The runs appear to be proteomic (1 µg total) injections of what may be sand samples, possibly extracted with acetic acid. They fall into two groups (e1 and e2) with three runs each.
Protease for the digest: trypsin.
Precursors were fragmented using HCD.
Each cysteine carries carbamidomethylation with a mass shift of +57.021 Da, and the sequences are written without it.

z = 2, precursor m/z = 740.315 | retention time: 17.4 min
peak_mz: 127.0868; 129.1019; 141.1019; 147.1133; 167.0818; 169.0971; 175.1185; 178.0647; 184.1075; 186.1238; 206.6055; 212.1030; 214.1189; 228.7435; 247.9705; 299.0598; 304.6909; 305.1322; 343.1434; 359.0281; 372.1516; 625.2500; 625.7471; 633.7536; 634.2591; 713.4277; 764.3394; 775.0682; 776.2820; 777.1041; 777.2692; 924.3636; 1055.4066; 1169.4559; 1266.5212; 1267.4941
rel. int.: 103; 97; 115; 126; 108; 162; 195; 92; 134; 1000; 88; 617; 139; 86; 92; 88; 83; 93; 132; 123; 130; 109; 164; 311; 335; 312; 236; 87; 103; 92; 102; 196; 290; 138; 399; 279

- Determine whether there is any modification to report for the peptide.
  No, nothing to report.

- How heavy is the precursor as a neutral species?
  Evaluating 2 × (m/z − 1.00728) gives 1478.615 Da.

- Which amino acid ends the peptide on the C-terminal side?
  Lysine [K].

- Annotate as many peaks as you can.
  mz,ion
147.1133,y1
764.3394,y7
924.3636,y8
1055.4066,y9
1169.4559,y10
1266.5212,y11
633.7536,y11++
214.1189,b2
129.1019,y1-H2O
625.2500,y11-NH3++
186.1238,a2
184.1075,int(PN-CO)
212.1030,int(PN)
343.1434,int(PNM)
625.7471,y11-NH3++ iso1
634.2591,y11++ iso1

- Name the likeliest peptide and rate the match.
  1) NVPNMCGTDNTEK, probability 99%

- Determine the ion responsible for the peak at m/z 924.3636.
  The ion y8 accounts for m/z 924.3636: the last 8 residues (CGTDNTEK), charge 1+.

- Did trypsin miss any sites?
  No missed sites.